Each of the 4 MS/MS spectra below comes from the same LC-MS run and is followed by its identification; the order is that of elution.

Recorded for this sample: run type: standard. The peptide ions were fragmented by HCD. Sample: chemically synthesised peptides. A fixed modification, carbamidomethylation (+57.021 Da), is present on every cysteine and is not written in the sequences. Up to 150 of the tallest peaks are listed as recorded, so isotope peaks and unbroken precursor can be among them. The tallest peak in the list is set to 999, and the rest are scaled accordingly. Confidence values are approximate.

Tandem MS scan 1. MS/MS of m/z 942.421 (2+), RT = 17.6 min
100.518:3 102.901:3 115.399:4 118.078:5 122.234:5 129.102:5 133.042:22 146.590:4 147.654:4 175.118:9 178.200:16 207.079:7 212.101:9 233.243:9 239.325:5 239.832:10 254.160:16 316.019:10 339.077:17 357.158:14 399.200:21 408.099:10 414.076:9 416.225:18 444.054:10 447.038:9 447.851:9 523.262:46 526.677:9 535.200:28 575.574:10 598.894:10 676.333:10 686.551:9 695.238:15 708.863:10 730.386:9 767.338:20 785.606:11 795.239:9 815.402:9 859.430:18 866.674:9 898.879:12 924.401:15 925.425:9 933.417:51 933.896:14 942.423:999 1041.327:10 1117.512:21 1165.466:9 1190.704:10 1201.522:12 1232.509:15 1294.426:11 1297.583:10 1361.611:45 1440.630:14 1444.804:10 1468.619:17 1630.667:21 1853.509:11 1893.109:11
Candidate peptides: {"PRGPDEDEEETAAAPGSR": "90%"}
Mods: none; Elemental formula: C75H118N24O33; Matched intensity: 71%
Assignments: 175.118 y1, 254.160 b2, 399.200 y4-NH3, 416.225 y4, 523.262 b5, 730.386 y8, 767.338 b7, 859.430 y9, 933.417 precursor-H2O(2+), 933.896 precursor-NH3(2+), 942.423 precursor(2+), 1117.512 y11, 1440.630 a14, 1468.619 b14, 1630.667 y16

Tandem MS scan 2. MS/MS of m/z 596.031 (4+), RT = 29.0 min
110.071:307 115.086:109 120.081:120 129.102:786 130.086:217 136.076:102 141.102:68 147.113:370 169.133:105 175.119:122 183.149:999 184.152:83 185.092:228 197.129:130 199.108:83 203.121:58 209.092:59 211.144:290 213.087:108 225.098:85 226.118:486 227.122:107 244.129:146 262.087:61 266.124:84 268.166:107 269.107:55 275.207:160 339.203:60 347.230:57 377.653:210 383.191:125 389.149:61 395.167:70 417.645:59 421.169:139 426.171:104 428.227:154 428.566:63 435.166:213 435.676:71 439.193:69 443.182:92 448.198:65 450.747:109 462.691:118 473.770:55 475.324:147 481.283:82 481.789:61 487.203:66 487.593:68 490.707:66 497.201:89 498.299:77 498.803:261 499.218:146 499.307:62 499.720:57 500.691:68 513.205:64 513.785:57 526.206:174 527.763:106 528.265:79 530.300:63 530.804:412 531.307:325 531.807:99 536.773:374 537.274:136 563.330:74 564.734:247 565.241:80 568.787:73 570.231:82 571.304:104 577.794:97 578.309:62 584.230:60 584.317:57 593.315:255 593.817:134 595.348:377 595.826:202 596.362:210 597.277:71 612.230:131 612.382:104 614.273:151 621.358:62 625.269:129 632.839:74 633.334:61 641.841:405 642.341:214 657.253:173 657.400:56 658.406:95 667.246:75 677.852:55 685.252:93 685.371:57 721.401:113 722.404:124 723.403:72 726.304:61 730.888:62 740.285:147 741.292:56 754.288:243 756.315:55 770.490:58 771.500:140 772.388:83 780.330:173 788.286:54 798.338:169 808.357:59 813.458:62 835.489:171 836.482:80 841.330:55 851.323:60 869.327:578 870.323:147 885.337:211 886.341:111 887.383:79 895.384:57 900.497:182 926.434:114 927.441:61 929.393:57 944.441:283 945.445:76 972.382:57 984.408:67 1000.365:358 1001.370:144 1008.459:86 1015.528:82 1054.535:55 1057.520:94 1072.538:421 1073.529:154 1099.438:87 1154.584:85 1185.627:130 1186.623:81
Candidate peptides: {"DPMMHQEMVPLGDSNSHSLKK": "99%"}
Mods: none; Elemental formula: C99H161N29O33S3; Matched intensity: 40%
Assignments: 110.071 immonium H, 129.102 y1-H2O, 130.086 y1-NH3, 147.113 y1, 185.092 a2, 213.087 b2, 268.166 PLG internal, 275.207 y2, 383.191 PLGD internal, 389.149 QEM internal, 395.167 HQE internal, 426.171 SNSH internal, 428.227 y12(3+), 435.166 b7(2+), 450.747 y8(2+), 475.324 y4, 497.201 PMMH internal, 500.691 b8(2+), 526.206 MHQE internal, 527.763 y10-H2O(2+), 528.265 y10-H2O(2+) 13C, 536.773 y10(2+), 537.274 y10(2+) 13C, 584.230 a5, 593.315 y11(2+), 593.817 y11(2+) 13C, 612.230 b5, 612.382 y5, 632.839 y12-H2O(2+), 641.841 y12(2+), 642.341 y12(2+) 13C, 740.285 b6, 741.292 b6 13C, 813.458 y7, 841.330 a7, 851.323 b7-H2O, 869.327 b7, 870.323 b7 13C, 900.497 y8, 1000.365 b8, 1001.370 b8 13C, 1054.535 y10-H2O, 1072.538 y10, 1099.438 b9, 1185.627 y11, 1186.623 y11 13C

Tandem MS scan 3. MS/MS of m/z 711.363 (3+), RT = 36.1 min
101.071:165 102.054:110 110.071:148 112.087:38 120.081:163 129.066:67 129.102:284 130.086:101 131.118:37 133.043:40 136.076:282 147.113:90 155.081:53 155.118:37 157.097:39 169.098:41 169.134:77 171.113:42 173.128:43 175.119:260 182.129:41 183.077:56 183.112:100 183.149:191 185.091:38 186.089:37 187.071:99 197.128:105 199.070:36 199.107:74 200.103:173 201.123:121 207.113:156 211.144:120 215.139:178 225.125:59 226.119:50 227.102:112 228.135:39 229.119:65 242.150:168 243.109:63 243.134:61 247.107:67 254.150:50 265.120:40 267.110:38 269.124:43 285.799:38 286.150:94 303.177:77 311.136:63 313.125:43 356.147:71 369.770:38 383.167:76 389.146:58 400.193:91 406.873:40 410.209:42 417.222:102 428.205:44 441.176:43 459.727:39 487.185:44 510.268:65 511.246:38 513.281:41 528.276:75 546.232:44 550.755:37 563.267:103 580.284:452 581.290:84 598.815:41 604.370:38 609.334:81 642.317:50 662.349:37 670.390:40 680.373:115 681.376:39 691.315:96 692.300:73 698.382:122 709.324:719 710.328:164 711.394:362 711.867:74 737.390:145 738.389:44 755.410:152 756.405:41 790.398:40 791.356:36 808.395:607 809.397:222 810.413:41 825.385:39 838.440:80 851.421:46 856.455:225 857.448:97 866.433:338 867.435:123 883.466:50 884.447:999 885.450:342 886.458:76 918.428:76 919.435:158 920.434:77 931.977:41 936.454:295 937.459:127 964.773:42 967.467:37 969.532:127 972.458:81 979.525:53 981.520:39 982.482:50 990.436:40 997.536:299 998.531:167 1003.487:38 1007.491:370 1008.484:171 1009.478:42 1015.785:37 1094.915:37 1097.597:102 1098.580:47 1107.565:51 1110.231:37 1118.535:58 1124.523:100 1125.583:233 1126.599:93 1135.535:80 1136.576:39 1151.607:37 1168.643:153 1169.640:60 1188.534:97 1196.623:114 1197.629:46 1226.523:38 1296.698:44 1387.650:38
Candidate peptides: {"ELERVAGELQAQVEYNQR": "99%"}
Mods: none; Elemental formula: C90H146N28O32; Matched intensity: 64%
Assignments: 101.071 immonium Q, 102.054 a1, 112.087 immonium R-NH3, 129.066 AG internal, 136.076 immonium Y, 171.113 VA internal, 175.119 y1, 187.071 GE internal, 200.103 QA internal, 201.123 VE-CO internal, 215.139 a2, 225.125 b2-H2O, 228.135 QV internal, 229.119 VE internal, 242.150 LQ internal, 243.109 NQ internal, 243.134 b2, 286.150 y2-NH3, 303.177 y2, 400.193 y3-NH3, 417.222 y3, 459.727 y7-H2O(2+), 510.268 b4-H2O, 511.246 b4-NH3, 528.276 b4, 580.284 y4, 581.290 y4 13C, 598.815 b11(2+), 609.334 b5-H2O, 670.390 a6, 680.373 b6-H2O, 681.376 b6-H2O 13C, 691.315 y5-H2O, 692.300 y5-NH3, 698.382 b6, 709.324 y5, 710.328 y5 13C, 737.390 b7-H2O, 738.389 b7-H2O 13C, 755.410 b7, 808.395 y6, 809.397 y6 13C, 856.455 a8, 866.433 b8-H2O, 867.435 b8-H2O 13C, 884.447 b8, 885.450 b8 13C, 886.458 b8 13C2, 919.435 y7-NH3, 920.434 y7-NH3 13C, 936.454 y7, 937.459 y7 13C, 969.532 a9, 979.525 b9-H2O, 997.536 b9, 998.531 b9 13C, 1007.491 y8, 1097.597 a10, 1107.565 b10-H2O, 1118.535 y9-NH3, 1125.583 b10, 1135.535 y9, 1196.623 b11, 1197.629 b11 13C

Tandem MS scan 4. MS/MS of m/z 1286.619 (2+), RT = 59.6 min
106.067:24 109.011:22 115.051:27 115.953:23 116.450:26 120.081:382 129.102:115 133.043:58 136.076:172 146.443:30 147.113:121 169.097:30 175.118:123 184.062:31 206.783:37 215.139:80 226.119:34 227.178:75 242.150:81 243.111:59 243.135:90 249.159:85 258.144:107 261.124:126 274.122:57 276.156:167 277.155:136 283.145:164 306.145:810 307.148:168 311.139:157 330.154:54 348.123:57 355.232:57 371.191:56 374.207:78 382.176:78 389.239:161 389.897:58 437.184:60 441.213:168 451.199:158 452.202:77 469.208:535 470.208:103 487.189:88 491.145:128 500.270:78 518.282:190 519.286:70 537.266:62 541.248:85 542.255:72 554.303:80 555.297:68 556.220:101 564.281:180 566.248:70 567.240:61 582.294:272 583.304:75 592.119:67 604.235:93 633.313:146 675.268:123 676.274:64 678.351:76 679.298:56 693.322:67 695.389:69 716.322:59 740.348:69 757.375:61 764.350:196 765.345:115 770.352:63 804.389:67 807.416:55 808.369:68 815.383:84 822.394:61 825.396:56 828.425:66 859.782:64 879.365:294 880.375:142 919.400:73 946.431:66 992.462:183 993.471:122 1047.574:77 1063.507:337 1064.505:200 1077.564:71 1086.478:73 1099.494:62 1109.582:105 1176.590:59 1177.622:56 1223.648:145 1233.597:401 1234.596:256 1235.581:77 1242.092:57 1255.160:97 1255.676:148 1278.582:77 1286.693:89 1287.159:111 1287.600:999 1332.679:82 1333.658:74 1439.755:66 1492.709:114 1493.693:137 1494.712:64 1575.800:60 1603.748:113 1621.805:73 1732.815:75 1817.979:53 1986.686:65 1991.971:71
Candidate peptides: {"SAFYILEQQCVGLAIDMDEIEK": "99%"}
Mods: only the fixed ones; Elemental formula: C113H178N26O38S2; Matched intensity: 56%
Assignments: 120.081 immonium F, 129.102 y1-H2O, 133.043 immonium C(cam), 136.076 immonium Y, 147.113 y1, 215.139 LE-CO internal, 227.178 IL internal, 242.150 GLA internal, 243.135 LE internal, 249.159 YI-CO internal, 258.144 y2-H2O, 276.156 y2, 277.155 YI internal, 283.145 FY-CO internal, 306.145 b3, 307.148 b3 13C, 311.139 FY internal, 355.232 GLAI internal, 371.191 LEQ internal, 382.176 AFY internal, 389.239 y3, 441.213 a4, 451.199 b4-H2O, 452.202 b4-H2O 13C, 469.208 b4, 470.208 b4 13C, 491.145 DMDE internal, 500.270 y4-H2O, 518.282 y4, 519.286 YILE internal, 564.281 b5-H2O, 582.294 b5, 633.313 y5, 695.389 b6, 764.350 y6, 879.365 y7, 880.375 y7 13C, 992.462 y8, 993.471 y8 13C, 1063.507 y9, 1064.505 y9 13C, 1176.590 y10, 1233.597 y11, 1234.596 y11 13C, 1332.679 y12, 1492.709 y13, 1603.748 y14-NH3